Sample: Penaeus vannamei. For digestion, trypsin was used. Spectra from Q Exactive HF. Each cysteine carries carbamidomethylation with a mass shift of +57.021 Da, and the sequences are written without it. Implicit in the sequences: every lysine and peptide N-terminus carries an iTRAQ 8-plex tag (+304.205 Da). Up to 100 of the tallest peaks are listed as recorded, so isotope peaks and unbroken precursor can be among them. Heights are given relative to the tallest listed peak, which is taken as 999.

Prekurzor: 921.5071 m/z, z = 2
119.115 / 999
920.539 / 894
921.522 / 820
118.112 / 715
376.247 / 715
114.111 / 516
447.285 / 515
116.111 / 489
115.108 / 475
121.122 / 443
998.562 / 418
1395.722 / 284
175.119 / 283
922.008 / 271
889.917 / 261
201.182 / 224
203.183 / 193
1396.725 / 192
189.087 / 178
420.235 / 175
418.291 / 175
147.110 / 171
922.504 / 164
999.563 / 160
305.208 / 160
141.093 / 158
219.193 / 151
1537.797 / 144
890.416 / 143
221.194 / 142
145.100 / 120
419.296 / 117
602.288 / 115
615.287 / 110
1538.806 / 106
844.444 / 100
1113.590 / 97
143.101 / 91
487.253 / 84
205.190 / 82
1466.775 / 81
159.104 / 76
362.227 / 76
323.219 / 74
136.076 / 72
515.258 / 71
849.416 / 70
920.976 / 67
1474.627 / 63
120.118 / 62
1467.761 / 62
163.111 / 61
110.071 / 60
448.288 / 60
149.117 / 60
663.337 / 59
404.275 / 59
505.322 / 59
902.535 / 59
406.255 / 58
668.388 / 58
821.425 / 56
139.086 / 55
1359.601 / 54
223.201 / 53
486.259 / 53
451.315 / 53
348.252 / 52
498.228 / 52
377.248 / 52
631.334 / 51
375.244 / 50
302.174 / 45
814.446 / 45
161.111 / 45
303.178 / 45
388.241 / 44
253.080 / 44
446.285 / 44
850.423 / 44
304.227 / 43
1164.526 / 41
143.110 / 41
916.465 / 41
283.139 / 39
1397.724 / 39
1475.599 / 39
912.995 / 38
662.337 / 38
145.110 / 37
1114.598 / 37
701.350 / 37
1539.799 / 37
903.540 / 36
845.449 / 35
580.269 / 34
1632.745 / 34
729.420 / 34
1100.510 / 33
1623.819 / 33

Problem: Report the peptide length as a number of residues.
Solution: 15 residues.

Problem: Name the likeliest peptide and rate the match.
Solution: AAPGQN(+0.98)AILVSPQDR
Probability correct: 0.99

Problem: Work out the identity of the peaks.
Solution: 175.119 (y(1)); 515.258 (y(4)); 602.288 (y(5)); 701.350 (y(6)); 814.446 (y(7)); 998.562 (y(9)); 1113.590 (y(10)); 1395.722 (y(13)); 1466.775 (y(14)); 376.247 (b(1)); 447.285 (b(2)); 729.420 (b(5)); 844.444 (b(6)); 498.228 (y(4)-NH3); 348.252 (a(1)); 912.995 (p-NH3^2+); 283.139 (internal-PGQ); 114.111 (reporter); 115.108 (reporter); 116.111 (reporter); 118.112 (reporter); 119.115 (reporter); 120.118 (reporter); 121.122 (reporter); 377.248 (b(1) M+1); 448.288 (b(2) M+1); 845.449 (b(6) M+1); 999.563 (y(9) M+1); 1114.598 (y(10) M+1); 1396.725 (y(13) M+1); 1397.724 (y(13) M+2)